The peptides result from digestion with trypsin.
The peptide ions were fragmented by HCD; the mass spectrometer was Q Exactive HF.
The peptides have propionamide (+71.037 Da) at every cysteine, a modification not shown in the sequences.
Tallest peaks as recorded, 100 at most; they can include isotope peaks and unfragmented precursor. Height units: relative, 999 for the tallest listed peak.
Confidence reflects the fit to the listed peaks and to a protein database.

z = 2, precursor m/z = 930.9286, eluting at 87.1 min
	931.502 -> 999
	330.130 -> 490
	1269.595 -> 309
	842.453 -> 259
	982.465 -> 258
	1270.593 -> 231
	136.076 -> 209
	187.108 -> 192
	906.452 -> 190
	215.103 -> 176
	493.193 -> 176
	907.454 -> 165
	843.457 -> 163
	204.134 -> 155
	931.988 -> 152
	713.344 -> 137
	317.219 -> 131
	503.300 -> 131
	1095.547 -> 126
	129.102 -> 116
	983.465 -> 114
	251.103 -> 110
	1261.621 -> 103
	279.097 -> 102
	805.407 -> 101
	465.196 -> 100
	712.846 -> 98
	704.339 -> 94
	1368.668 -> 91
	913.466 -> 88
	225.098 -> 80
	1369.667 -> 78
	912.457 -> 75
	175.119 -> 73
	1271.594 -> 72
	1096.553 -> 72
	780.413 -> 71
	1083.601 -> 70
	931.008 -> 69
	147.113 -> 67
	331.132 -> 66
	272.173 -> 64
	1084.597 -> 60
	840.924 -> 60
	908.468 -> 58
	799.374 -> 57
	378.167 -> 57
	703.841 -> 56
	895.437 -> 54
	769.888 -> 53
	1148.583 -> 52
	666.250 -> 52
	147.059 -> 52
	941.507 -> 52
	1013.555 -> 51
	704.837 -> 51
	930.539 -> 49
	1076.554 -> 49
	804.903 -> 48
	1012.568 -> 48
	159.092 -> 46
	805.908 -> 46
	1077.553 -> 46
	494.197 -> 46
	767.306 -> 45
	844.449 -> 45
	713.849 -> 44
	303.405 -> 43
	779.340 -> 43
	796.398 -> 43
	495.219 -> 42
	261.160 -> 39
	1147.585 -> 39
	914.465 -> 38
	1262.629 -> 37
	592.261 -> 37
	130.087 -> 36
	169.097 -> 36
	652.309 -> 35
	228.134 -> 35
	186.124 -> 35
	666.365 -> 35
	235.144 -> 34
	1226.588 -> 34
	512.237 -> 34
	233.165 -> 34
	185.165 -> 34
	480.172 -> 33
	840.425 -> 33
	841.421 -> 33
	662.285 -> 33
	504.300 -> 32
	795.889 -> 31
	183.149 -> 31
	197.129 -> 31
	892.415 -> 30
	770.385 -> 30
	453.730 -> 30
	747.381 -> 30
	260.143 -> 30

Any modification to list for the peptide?
The answer is no.

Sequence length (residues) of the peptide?
It has 15 residues.

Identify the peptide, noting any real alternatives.
DVDYVCISDNYWLGK [0.99]

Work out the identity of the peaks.
147.113: y_1+, 204.134: y_2+, 317.219: y_3+, 503.300: y_4+, 666.365: y_5+, 780.413: y_6+, 895.437: y_7+, 982.465: y_8+, 1095.547: y_9+, 1269.595: y_10+, 1368.668: y_11+, 215.103: b_2+, 330.130: b_3+, 493.193: b_4+, 592.261: b_5+, 129.102: y_1-H2O+, 130.087: y_1-NH3+, 186.124: y_2-H2O+, 187.108: a_2+, 465.196: a_4+, 251.103: internal DY-CO, 279.097: internal DY, 378.167: internal VDY, 480.172: internal SDNY, 136.076: immonium Y, 159.092: immonium W, 331.132: b_3+ iso1, 494.197: b_4+ iso1, 504.300: y_4+ iso1, 983.465: y_8+ iso1, 1096.553: y_9+ iso1, 1270.593: y_10+ iso1, 1271.594: y_10+ iso2, 1369.667: y_11+ iso1